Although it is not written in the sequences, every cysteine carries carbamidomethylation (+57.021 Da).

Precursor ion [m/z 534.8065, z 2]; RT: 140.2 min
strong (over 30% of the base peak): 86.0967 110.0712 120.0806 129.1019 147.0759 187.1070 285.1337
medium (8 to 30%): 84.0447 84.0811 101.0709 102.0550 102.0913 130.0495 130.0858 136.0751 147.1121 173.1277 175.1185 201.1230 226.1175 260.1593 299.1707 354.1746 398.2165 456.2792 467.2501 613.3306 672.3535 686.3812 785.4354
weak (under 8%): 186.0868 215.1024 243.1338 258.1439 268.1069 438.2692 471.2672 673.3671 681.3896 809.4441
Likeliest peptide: DVKLPQQLQ [99%]
PTMs: none
Calculated monoisotopic mass: 1067.5975 Da
Precursor mass error: +0.9 ppm
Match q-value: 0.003
From protein: Stomatin (EPB72)-like 3b (stoml3b, A0A8M1N5I9)
Species: Danio rerio
Specificity: one end was not made by the enzyme
Fragment matches: y1 (147.0759), y2 (260.1593), y5 (613.3306), b2 (215.1024), b4 (456.2792), b6 (681.3896), b7 (809.4441), y1-17 (130.0495), y2-17 (243.1338), b4-18 (438.2692), a2 (187.1070), int(PQQ) (354.1746), imm. Q-17 (84.0447), imm. K-17 (84.0811), imm. L/I (86.0967), imm. Q (101.0709)

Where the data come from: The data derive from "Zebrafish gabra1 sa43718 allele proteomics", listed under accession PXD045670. The sample was obtained from Danio rerio. Sample conditions: material: whole brain homogenate. Proteolytic enzyme: trypsin. The instrument was Q Exactive.